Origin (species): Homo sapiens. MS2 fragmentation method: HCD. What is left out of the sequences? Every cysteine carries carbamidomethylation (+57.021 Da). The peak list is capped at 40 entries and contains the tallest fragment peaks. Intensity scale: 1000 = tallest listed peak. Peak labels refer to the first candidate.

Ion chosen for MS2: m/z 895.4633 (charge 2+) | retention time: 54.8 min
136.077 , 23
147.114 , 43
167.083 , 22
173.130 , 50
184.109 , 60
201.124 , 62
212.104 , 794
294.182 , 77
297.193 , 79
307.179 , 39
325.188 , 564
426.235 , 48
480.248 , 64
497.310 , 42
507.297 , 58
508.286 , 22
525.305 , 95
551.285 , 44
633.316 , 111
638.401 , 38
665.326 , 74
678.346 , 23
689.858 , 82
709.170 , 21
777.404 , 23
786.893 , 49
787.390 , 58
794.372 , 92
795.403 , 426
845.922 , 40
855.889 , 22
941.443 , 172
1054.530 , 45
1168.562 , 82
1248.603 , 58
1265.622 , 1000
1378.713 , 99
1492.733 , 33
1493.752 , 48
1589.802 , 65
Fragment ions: [(147.114, "y1"), (294.182, "y2"), (480.248, "y4"), (551.285, "y5"), (665.326, "y6"), (794.372, "y7"), (941.443, "y8"), (1054.530, "y9"), (1168.562, "y10"), (1265.622, "y11"), (633.316, "y11(2+)"), (1378.713, "y12"), (689.858, "y12(2+)"), (1492.733, "y13"), (1589.802, "y14"), (795.403, "y14(2+)"), (845.922, "y15(2+)"), (201.124, "b2"), (525.305, "b5"), (1248.603, "y11-17"), (786.893, "y14-17(2+)"), (507.297, "b5-18"), (508.286, "b5-17"), (173.130, "a2"), (497.310, "a5"), (184.109, "internal-PN-28"), (212.104, "internal-PN"), (325.188, "internal-PNL"), (426.235, "internal-TPNL"), (787.390, "y14-17(2+) M+1")]
Proposed peptide: VTPNLPNLFENAGEFK
Reliability: 99%
Other candidates: n/a
Modifications: none; Elemental formula: C82H124N20O25; Theoretical neutral mass: 1788.9046 Da; Error: +4.1 ppm; Intensity explained: 93%; Cleavages seen: 14 of 15; Observed mass: 1788.912 Da; Order not fixed by the main ion series: G13-E14